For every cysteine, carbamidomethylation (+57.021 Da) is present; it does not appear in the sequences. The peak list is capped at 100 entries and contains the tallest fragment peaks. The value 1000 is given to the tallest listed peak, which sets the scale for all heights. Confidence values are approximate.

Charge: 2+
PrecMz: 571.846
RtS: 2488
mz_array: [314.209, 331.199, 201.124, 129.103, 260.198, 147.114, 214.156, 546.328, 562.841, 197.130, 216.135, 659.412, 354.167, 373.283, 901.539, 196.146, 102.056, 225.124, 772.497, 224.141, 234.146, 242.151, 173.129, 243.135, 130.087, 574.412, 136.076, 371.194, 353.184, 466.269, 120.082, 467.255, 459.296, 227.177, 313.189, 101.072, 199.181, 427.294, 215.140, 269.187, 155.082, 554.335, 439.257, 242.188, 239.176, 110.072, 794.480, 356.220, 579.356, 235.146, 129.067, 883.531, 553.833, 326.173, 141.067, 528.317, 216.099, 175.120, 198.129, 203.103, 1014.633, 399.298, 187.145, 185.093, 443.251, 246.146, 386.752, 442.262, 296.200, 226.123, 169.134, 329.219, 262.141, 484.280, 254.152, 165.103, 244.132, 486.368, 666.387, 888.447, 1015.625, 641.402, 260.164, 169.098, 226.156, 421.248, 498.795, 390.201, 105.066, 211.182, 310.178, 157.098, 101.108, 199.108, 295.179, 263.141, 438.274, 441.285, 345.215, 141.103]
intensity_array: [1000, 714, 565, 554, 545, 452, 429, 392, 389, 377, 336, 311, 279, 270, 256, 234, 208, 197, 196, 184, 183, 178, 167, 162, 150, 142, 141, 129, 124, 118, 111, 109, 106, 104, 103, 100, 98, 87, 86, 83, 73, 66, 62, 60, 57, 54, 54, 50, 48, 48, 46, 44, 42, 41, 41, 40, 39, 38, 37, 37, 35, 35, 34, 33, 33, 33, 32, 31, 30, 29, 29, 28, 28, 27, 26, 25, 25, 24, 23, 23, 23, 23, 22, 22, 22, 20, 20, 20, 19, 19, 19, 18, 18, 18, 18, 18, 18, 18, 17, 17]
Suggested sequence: QLELISKPSK [0.99]
Molecular formula: C51H91N13O16
Calculated monoisotopic mass: 1141.6707 Da
Protein: Small ribosomal subunit protein uS8m (CAALFM_C202270CA, Q5ALN2)
Stretches of unproven order: none
Matched peaks:
147.114 y1
234.146 y2
331.199 y3
459.296 y4
546.328 y5
659.412 y6
772.497 y7
386.752 y7++
901.539 y8
1014.633 y9
242.151 b2
371.194 b3
484.280 b4
498.795 b9++
129.103 y1-H2O
130.087 y1-NH3
216.135 y2-H2O
313.189 y3-H2O
441.285 y4-H2O
528.317 y5-H2O
641.402 y6-H2O
883.531 y8-H2O
224.141 b2-H2O
225.124 b2-NH3
353.184 b3-H2O
354.167 b3-NH3
466.269 b4-H2O
467.255 b4-NH3
579.356 b5-H2O
666.387 b6-H2O
794.480 b7-H2O
101.072 a1
214.156 a2
562.841 p-H2O++
157.098 int. PS-CO
173.129 int. IS-CO
185.093 int. PS
199.181 int. LI-CO
201.124 int. IS
215.140 int. LE-CO
226.156 int. KP
227.177 int. LI
243.135 int. LE
296.200 int. LIS-H2O
314.209 int. LIS
329.219 int. ISK
356.220 int. LEL
443.251 int. ELIS
101.108 imm K
102.056 imm E

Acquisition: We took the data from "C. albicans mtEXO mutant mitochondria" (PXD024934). Species sampled: Candida albicans. Sample details: material: isolated mitochondria; extract: FASP trypsin digest. Digestion enzyme: trypsin. Precursors were fragmented using HCD; instrument: LTQ Orbitrap Elite.